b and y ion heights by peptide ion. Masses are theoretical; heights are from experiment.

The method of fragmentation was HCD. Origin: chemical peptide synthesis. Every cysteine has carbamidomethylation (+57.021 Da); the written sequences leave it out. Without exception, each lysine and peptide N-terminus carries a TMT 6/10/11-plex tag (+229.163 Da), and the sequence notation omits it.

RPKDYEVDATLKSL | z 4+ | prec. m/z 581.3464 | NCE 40
132.102, 17.0 [y1];
193.639, 4.0 [b1++];
219.134, 29.0 [y2];
280.866, 4.0 [b3+++];
319.208, 70.0 [b4+++];
373.562, 4.0 [b5+++];
416.576, 21.0 [b6+++];
449.599, 4.0 [b7+++];
478.308, 53.0 [b4++];
487.942, 100.0 [b8+++];
511.621, 16.0 [b9+++];
545.303, 5.0 [b10+++];
576.392, 87.0 [y3];
624.361, 24.0 [b6++];
673.895, 9.0 [b7++];
689.476, 32.0 [y4];
731.409, 84.0 [b8++];
766.927, 20.0 [b9++];
790.524, 7.0 [y5];
817.451, 8.0 [b10++];
861.561, 8.0 [y6]

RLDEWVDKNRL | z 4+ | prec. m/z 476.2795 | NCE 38
132.102, 2.0 [y1];
193.639, 9.0 [b1++];
250.181, 1.0 [b2++];
288.203, 2.0 [y2];
307.695, 100.0 [b3++];
372.216, 19.0 [b4++];
380.256, 23.0 [y4++];
386.271, 2.0 [b1];
402.246, 3.0 [y3];
430.245, 2.0 [y8+++];
437.769, 14.0 [y5++];
465.256, 11.0 [b5++];
487.303, 20.0 [y6++];
500.957, 4.0 [b8+++];
514.790, 4.0 [b6++];
538.972, 10.0 [b9+++];
572.303, 19.0 [b7++];
580.343, 13.0 [y7++];
614.382, 2.0 [b3];
644.864, 11.0 [y8++];
743.425, 2.0 [b4];
929.504, 1.0 [b5]

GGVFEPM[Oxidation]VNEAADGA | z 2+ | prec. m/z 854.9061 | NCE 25
147.076, 2.0 [y2];
262.103, 5.0 [y3];
333.140, 5.0 [y4];
404.178, 6.0 [y5];
443.282, 8.0 [b3];
533.220, 3.0 [y6];
590.350, 12.0 [b4];
647.263, 4.0 [y7];
719.393, 100.0 [b5];
816.445, 2.0 [b6];
963.481, 19.0 [b7];
990.420, 12.0 [y10];
1062.549, 36.0 [b8];
1176.592, 8.0 [b9];
1305.635, 9.0 [b10];
1376.672, 7.0 [b11];
1447.709, 2.0 [b12]

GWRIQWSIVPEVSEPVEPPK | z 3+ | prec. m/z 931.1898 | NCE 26
285.694, 23.1 [y3++];
376.276, 15.4 [y1];
448.276, 38.5 [y6++];
570.381, 100.0 [y3];
628.859, 7.7 [b8++];
678.393, 61.5 [b9++];
699.424, 15.4 [y4];
718.895, 23.1 [y11++];
791.441, 15.4 [b11++];
840.975, 30.8 [b12++];
884.491, 15.4 [b13++];
895.545, 69.2 [y6];
949.012, 84.6 [b14++];
1047.073, 7.7 [b16++];
1111.620, 46.1 [y8];
1355.779, 15.4 [b9];
1436.783, 7.7 [y11]

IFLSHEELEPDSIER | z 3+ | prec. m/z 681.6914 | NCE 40
175.119, 35.0 [y1];
304.162, 5.0 [y2];
343.254, 30.0 [b1];
358.682, 2.0 [y6++];
414.252, 30.0 [b5++];
417.246, 3.0 [y3];
478.774, 39.0 [b6++];
490.323, 45.0 [b2];
504.278, 64.0 [y4];
543.295, 30.0 [b7++];
599.837, 4.0 [b8++];
603.407, 49.0 [b3];
619.305, 9.0 [y5];
664.358, 2.0 [b9++];
690.439, 100.0 [b4];
716.357, 57.0 [y6];
827.498, 4.0 [b5];
845.400, 13.0 [y7];
956.540, 2.0 [b6];
958.484, 15.0 [y8];
1085.583, 2.0 [b7];
1087.527, 11.0 [y9];
1216.569, 8.0 [y10]

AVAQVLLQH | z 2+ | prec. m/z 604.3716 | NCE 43
156.077, 43.0 [y1];
284.135, 1.0 [y2];
301.207, 14.0 [b1];
397.219, 1.0 [y3];
400.276, 20.0 [b2];
471.313, 29.0 [b3];
599.371, 100.0 [b4];
698.440, 62.0 [b5];
811.524, 26.0 [b6];
924.608, 3.0 [b7]

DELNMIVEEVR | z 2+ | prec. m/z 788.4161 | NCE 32
175.119, 49.0 [y1];
274.187, 100.0 [y2];
345.197, 35.0 [b1];
403.230, 26.0 [y3];
474.240, 32.0 [b2];
532.273, 8.0 [y4];
587.324, 21.0 [b3];
631.341, 12.0 [y5];
701.367, 33.0 [b4];
744.425, 15.0 [y6];
832.407, 50.0 [b5];
875.466, 11.0 [y7];
945.491, 57.0 [b6];
989.508, 21.0 [y8];
1044.560, 34.0 [b7];
1102.593, 32.0 [y9];
1173.602, 32.0 [b8];
1231.635, 28.0 [y10];
1302.645, 57.0 [b9];
1401.713, 17.0 [b10]

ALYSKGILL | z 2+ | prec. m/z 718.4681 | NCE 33
245.186, 2.0 [y2];
301.207, 21.0 [b1];
414.291, 20.0 [b2];
415.292, 2.0 [y4];
511.326, 16.0 [b5++];
511.826, 5.0 [y7++];
539.837, 20.0 [b6++];
577.355, 10.0 [b3];
596.379, 100.0 [b7++];
652.921, 98.0 [b8++];
664.387, 5.0 [b4];
772.549, 5.0 [y5];
859.581, 10.0 [y6];
1022.645, 10.0 [y7];
1135.729, 9.0 [y8];
1191.750, 1.0 [b7]

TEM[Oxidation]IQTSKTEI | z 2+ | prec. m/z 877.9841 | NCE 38
331.218, 54.0 [b1];
460.260, 100.0 [b2];
607.296, 22.0 [b3];
697.392, 11.0 [b8++];
719.450, 28.0 [y4];
747.916, 7.0 [b9++];
806.482, 63.0 [y5];
812.437, 13.0 [b10++];
848.439, 17.0 [b5];
907.530, 47.0 [y6];
1035.588, 43.0 [y7];
1148.672, 20.0 [y8]

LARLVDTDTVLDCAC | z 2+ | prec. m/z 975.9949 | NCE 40
179.048, 40.0 [y1];
250.086, 19.0 [y2];
343.254, 12.0 [b1];
410.116, 3.0 [y3];
414.291, 8.0 [b2];
499.813, 3.0 [b7++];
557.327, 100.0 [b8++];
570.393, 7.0 [b3];
607.851, 44.0 [b9++];
657.385, 20.0 [b10++];
683.477, 2.0 [b4];
713.927, 8.0 [b11++];
771.440, 31.0 [b12++];
782.545, 4.0 [b5];
851.456, 2.0 [b13++];
897.572, 43.0 [b6];
998.620, 3.0 [b7];
1113.646, 49.0 [b8];
1214.694, 17.0 [b9];
1313.763, 7.0 [b10];
1541.874, 8.0 [b12]

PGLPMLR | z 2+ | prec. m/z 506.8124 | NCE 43
175.119, 91.0 [y1];
288.203, 7.0 [y2];
384.244, 38.0 [b2];
419.243, 2.0 [y3];
497.328, 100.0 [b3];
516.296, 24.0 [y4];
594.381, 8.0 [b4];
629.380, 3.0 [y5];
686.402, 7.0 [y6];
725.422, 21.0 [b5]

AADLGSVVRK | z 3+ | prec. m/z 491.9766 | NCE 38
266.692, 2.0 [y2++];
301.207, 9.0 [b1];
365.760, 3.0 [y4++];
372.244, 8.0 [b2];
376.276, 34.0 [y1];
437.787, 3.0 [y6++];
487.271, 77.0 [b3];
494.329, 100.0 [y7++];
549.827, 5.0 [b9++];
551.843, 8.0 [y8++];
587.361, 15.0 [y9++];
600.355, 9.0 [b4];
657.377, 20.0 [b5];
744.409, 24.0 [b6];
843.477, 9.0 [b7];
874.567, 4.0 [y6];
942.546, 2.0 [b8];
987.651, 3.0 [y7]

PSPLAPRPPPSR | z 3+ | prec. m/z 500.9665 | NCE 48
175.119, 65.0 [y1];
228.632, 7.0 [y4++];
262.151, 2.0 [y2];
277.158, 8.0 [y5++];
327.223, 1.0 [b1];
359.204, 17.0 [y3];
403.735, 4.0 [y7++];
414.255, 100.0 [b2];
456.257, 31.0 [y4];
474.795, 16.0 [b7++];
495.796, 1.0 [y9++];
511.308, 4.0 [b3];
523.321, 4.0 [b8++];
544.322, 7.0 [y10++];
553.309, 58.0 [y5];
587.838, 2.0 [y11++];
624.392, 31.0 [b4];
663.890, 2.0 [b11++];
695.429, 14.0 [b5];
792.482, 1.0 [b6]

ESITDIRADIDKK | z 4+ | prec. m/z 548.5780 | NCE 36
359.213, 2.0 [b1];
367.270, 5.0 [y2++];
376.276, 5.0 [y1];
446.245, 1.0 [b2];
472.969, 100.0 [y8+++];
481.326, 5.0 [y4++];
538.839, 2.0 [y5++];
559.329, 2.0 [b3];
574.358, 6.0 [y6++];
611.700, 1.0 [y12+++];
615.830, 2.0 [b9++];
660.377, 2.0 [b4];
729.885, 2.0 [b11++];
775.404, 30.0 [b5]